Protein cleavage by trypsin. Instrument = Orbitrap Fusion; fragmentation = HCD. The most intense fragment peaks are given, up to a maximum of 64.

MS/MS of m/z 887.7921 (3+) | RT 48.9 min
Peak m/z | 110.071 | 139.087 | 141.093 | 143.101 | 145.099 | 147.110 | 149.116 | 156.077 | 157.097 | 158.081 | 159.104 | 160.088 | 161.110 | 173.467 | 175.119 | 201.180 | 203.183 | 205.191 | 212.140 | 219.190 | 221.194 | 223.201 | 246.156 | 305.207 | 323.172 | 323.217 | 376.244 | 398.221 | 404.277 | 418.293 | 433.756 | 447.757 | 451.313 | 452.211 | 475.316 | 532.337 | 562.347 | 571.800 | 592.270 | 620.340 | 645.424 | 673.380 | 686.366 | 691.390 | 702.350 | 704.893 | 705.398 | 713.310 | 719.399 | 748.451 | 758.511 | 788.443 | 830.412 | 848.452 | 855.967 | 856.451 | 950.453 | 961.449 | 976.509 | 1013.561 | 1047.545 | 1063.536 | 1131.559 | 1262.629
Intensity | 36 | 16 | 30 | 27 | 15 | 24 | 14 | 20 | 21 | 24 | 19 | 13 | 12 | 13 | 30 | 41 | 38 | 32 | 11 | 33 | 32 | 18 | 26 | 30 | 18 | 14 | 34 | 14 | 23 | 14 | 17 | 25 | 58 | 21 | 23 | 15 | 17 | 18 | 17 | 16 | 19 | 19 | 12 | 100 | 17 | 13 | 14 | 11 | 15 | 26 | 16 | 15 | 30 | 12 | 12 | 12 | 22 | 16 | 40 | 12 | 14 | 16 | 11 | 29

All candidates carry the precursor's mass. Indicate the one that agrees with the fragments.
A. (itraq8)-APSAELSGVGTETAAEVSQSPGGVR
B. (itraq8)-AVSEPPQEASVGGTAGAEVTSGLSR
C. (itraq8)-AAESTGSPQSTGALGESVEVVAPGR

Answer: B

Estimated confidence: 99%
Peak labels: 175.119 = y1; 323.172 = internal PPQ; 376.244 = b1; 452.211 = internal EPPQ; 475.316 = b2; 562.347 = b3; 620.340 = y6; 673.380 = b4-H2O; 691.390 = b4; 719.399 = y7; 788.443 = b5; 848.452 = y8; 976.509 = y10; 1013.561 = b7; 1047.545 = y11; 1131.559 = y12-NH3; 1262.629 = y14